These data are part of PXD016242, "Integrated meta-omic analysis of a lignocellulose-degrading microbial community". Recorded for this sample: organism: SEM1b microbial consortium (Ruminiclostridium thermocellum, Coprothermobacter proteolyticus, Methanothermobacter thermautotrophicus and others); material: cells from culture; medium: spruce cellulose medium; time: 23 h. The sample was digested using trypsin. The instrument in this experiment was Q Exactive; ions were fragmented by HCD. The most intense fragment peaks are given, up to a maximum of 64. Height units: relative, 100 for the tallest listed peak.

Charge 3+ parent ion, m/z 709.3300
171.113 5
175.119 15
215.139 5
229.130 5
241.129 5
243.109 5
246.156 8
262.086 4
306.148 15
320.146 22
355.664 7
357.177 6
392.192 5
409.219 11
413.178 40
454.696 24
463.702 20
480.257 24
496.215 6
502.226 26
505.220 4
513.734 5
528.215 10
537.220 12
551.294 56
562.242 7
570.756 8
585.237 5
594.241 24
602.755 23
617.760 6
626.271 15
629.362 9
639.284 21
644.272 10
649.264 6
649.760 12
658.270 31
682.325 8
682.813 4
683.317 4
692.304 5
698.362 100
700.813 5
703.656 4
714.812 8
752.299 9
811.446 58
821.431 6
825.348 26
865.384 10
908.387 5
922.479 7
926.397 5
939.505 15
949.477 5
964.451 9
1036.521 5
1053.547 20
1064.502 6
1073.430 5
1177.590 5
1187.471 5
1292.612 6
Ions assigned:
- y1, 175.119
- y2, 246.156
- y3, 409.219
- y4, 480.257
- y5, 551.294
- y6, 698.362
- y7, 811.446
- y8, 939.505
- y9, 1053.547
- b4, 502.226
- b5, 639.284
- b5++, 320.146
- b6++, 355.664
- b7, 825.348
- b7++, 413.178
- b8, 926.397
- b8++, 463.702
- b9, 1073.430
- b9++, 537.220
- b10, 1187.471
- b10++, 594.241
- b11++, 658.270
- b12++, 714.812
- y2-NH3, 229.130
- y3-NH3, 392.192
- y8-NH3, 922.479
- y9-NH3, 1036.521
- b2-NH3, 241.129
- b6-H2O, 692.304
- b8-H2O, 908.387
- b8-H2O++, 454.696
- b9-H2O++, 528.215
- b10-H2O++, 585.237
- b11-H2O++, 649.264
- b11-NH3++, 649.760
- precursor-NH3+++, 703.656
- int. NQ, 243.109
- int. M[+15.9949]N, 262.086
Putative peptide: TREDHADTM[+15.9949]NQLFAAYAR
Confidence: firm
Modifications: oxidation on M9
Chemical formula: C89H136N28O31S
Calculated monoisotopic mass: 2124.9647 Da
Precursor error: +1.6 ppm
Intensity explained: 77%
Backbone bonds with an ion: 14 of 17
Precursor neutral mass: 2124.968 Da
Residues whose order the peaks leave open: T1-D4